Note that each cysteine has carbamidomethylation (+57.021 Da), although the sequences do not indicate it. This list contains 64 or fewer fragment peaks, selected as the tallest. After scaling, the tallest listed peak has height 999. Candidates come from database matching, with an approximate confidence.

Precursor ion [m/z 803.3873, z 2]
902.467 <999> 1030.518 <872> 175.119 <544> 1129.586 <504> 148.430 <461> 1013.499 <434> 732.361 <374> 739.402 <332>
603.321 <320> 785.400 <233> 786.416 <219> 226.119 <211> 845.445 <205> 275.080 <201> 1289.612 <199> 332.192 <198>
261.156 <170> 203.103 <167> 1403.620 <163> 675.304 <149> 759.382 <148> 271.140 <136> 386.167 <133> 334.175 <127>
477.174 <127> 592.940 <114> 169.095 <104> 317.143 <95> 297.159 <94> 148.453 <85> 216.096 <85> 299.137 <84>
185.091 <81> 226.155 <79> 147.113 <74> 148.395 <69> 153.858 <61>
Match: TTNCVQGIEANKDR
Confidence: confident
Modified residues: only the fixed ones | Formula: C63H108N22O25S | Theoretical neutral mass: 1604.7577 Da | Intensity explained: 61% | Cleavages seen: 9 of 13 | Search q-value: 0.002 | Protein match: Fumarase C C-terminal domain-containing protein (g.31437, A0A1B6FWX4) | Position in protein: 57-70
Peak annotations: 175.119 (y1+), 603.321 (y5+), 732.361 (y6+), 845.445 (y7+), 902.467 (y8+), 1030.518 (y9+), 1129.586 (y10+), 1289.612 (y11+), 203.103 (b2+), 317.143 (b3+), 477.174 (b4+), 1013.499 (y9-NH3+), 185.091 (b2-H2O+), 299.137 (b3-H2O+), 216.096 (int. TN), 275.080 (int. NC)

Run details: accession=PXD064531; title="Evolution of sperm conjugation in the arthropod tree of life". The study traces how sperm conjugation evolved across arthropods and uses comparative proteomics of spermatostyles (sperm conjugate structures) from true bugs to test for molecular convergence with beetles. Spermatostyles pooled from several males were prepared in two replicate samples per species, each split into four gel slices. The sample: organism: Cuerna striata; material: spermatostyles (pooled from several males); extract: SDS-PAGE gel slice, in-gel tryptic digest; fraction: gel slice 3. The protein sample was treated with trypsin for digestion. Recorded on Orbitrap Fusion Lumos.